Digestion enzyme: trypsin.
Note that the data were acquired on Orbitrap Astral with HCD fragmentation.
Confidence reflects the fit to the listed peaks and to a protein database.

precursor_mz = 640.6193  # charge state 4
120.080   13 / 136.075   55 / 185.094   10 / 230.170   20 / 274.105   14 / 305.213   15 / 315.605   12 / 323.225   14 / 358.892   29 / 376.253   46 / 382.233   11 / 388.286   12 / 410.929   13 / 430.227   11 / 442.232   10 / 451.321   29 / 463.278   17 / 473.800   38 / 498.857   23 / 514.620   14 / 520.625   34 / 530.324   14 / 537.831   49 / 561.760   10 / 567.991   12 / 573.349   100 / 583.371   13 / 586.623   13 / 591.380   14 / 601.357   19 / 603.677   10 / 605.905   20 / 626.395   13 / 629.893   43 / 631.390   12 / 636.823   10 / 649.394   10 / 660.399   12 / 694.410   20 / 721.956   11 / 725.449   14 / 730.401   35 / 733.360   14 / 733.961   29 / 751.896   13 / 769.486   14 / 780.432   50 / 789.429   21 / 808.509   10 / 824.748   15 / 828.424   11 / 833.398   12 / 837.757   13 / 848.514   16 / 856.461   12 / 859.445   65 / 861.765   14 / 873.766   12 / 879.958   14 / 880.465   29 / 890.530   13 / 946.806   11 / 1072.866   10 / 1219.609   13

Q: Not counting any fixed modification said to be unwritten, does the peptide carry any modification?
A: Yes, namely a TMTpro tag on the N-terminus, a TMTpro tag on K14 and a TMTpro tag on K15.

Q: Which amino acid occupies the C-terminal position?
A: Lysine, K.

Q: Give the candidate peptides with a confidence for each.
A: [+304.2071]-APGAEEYAQQDVLK[+304.2071]K[+304.2071], 99%

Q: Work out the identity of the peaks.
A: 859.445 (b_6), 136.075 (imm Y), 376.253 (b_1), 730.401 (b_5), 451.321 (y_1), 733.961 (y_7 2+), 498.857 (y_3 2+), 605.905 (y_5 2+), 601.357 (b_4), 305.213 (cleaved tag), 530.324 (b_3), 769.486 (y_8 2+), 725.449 (y_7-NH3 2+)